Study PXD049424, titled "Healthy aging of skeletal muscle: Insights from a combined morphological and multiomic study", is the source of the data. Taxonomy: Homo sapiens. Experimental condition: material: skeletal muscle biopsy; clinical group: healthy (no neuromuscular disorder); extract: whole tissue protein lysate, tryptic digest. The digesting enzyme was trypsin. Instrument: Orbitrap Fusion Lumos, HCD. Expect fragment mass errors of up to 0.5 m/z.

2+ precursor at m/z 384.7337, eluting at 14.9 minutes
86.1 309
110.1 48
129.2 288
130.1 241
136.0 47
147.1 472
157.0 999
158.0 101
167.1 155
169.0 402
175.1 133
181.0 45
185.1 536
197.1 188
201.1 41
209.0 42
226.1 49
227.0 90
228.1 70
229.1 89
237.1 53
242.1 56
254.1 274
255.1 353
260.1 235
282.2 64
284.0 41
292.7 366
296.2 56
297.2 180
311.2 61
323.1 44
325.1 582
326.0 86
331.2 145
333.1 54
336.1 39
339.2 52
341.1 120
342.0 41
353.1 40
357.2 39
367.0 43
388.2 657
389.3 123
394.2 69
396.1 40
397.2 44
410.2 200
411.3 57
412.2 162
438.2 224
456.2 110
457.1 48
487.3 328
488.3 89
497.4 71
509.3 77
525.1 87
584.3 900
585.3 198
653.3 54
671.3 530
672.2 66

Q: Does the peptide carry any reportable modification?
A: No, none to report.

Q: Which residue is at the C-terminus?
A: Lysine (K)

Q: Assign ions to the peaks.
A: 147.1 [y1+ +K], 260.1 [y2+ +L], 331.2 [y3+ +A], 388.2 [y4+ +G], 487.3 [y5+ +V], 584.3 [y6+ +P], 292.7 [y6++], 671.3 [y7+ +S], 185.1 [b2+ +PS], 282.2 [b3+ +P], 438.2 [b5+ +VG], 509.3 [b6+ +A], 129.2 [y1-H2O+], 242.1 [y2-H2O+], 653.3 [y7-H2O+], 167.1 [b2-H2O+], 157.0 [a2+], 254.1 [a3+], 353.1 [a4+], 410.2 [a5+], 86.1 [immonium L/I], 389.3 [y4+ isotope], 488.3 [y5+ isotope], 585.3 [y6+ isotope], 672.2 [y7+ isotope]

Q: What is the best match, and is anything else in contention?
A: {"PSPVGALK": "99%"}

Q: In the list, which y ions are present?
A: y1, y2, y3, y4, y5, y6 and y7.

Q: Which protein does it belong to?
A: Titin (TTN, Q8WZ42), residues 7391 to 7398; it is shared, with other genes numbering 1.

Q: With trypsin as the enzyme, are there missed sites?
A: No, none.